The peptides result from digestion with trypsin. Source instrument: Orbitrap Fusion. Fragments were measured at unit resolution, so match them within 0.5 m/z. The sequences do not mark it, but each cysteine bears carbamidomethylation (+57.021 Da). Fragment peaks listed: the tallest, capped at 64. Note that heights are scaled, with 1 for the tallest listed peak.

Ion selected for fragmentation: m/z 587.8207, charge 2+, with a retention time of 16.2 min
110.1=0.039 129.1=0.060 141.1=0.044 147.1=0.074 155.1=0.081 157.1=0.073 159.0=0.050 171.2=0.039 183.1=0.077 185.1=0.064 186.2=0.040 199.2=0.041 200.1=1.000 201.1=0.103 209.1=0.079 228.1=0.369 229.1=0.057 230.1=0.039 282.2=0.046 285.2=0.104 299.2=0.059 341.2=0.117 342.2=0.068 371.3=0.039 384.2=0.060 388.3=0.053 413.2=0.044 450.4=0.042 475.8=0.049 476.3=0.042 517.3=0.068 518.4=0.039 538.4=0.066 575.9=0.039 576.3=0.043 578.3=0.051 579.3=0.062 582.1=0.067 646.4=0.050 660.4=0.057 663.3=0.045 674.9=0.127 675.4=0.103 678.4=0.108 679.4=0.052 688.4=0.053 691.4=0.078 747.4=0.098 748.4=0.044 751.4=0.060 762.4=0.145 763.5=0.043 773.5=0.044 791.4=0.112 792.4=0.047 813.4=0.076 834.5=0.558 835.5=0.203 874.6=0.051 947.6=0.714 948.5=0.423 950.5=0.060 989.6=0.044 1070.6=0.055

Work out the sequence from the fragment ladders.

The precursor has m/z 587.8207 and charge 2+, which gives a neutral mass of 1173.627 Da.

y ladder (C-terminus first), start = water + proton (19.018):
y1 147.1: +128.1 = K/Q
y3 388.3: +241.2 = a gap that fits K/Q + L/I (order open)
y4 517.3: +129.0 = E
y5 646.4: +129.1 = E
y6 747.4: +101.0 = T
y7 834.5: +87.1 = S
y8 947.6: +113.1 = L/I
Going from the last y ion to the whole peptide (MH+): 227.0 = a gap that fits A + R, or K/Q + V, or L/I + N (order open)

Reading the b ions from the N-terminus, with a proton (1.007) as the start:
b2 228.1: +227.1 = a gap that fits A + R, or K/Q + V, or L/I + N (order open)
b3 341.2: +113.1 = L/I

So far the sequence reads (227.1 Da)LSTEE(241.2 Da)(K/Q), with masses in place of the unread parts. L stands for leucine or isoleucine, which have the same mass.

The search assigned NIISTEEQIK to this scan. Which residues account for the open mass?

NI weighs 227.127, for the gap of 227.1.
QI weighs 241.143, for the gap of 241.2.
The whole peptide comes to 1173.624 Da, against 1173.627 measured.

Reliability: very high, 99%
Interpreted peaks: 129.1 [y1-H2O], 147.1 [y1], 200.1 [a2], 228.1 [b2], 341.2 [b3], 371.3 [y3-NH3], 388.3 [y3], 517.3 [y4], 646.4 [y5], 747.4 [y6], 748.4 [y6 iso1], 834.5 [y7], 835.5 [y7 iso1], 947.6 [y8], 948.5 [y8 iso1]